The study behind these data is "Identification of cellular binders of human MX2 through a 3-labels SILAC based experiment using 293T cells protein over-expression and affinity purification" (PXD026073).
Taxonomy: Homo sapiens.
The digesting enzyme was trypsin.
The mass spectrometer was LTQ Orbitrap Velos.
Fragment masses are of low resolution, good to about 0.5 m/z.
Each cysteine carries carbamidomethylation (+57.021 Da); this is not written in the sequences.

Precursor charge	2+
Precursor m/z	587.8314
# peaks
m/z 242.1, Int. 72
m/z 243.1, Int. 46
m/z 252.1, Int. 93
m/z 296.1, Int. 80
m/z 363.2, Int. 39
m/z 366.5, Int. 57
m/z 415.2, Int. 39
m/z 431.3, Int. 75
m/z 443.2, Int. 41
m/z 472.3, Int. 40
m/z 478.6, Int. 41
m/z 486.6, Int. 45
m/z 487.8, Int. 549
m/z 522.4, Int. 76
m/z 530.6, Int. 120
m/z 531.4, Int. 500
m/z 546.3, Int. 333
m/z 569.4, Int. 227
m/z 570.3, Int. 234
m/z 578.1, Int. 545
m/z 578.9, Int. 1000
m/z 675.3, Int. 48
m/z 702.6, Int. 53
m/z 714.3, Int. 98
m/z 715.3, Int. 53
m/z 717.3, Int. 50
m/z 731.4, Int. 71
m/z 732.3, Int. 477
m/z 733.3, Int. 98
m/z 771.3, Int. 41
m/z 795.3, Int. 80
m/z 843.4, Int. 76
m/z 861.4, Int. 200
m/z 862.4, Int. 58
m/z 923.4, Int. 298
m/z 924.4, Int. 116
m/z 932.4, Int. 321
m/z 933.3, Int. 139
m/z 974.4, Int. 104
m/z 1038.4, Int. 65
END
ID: LSLEGER[Label:13C(6)15N(4)]QPK[Label:13C(6)15N(2)]
Assignment confidence: 99%
PTMs: a heavy SILAC label on R7 and a heavy SILAC label on K10
Calculated mass: 1173.6473 Da
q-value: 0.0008
Protein match: Nuclear pore complex protein Nup214 (NUP214, P35658)
Protein positions: 420-429
Stretches of unproven order: P9-K10
Fragment assignments:
* 252.1 = y2 +PK[Label:13C(6)15N(2)]
* 546.3 = y4 +R[Label:13C(6)15N(4)]Q
* 675.3 = y5 +E
* 732.3 = y6 +G
* 366.5 = y6^2+
* 861.4 = y7 +E
* 431.3 = y7^2+
* 974.4 = y8 +L
* 487.8 = y8^2+
* 531.4 = y9^2+ +S
* 443.2 = b4
* 795.3 = b7 +GER[Label:13C(6)15N(4)]
* 923.4 = b8 +Q
* 363.2 = y3-NH3
* 714.3 = y6-H2O
* 843.4 = y7-H2O
* 296.1 = b3-H2O
* 415.2 = a4
* 472.3 = a5
* 578.9 = p-H2O^2+
* 733.3 = y6 isotope
* 862.4 = y7 isotope
* 924.4 = b8 isotope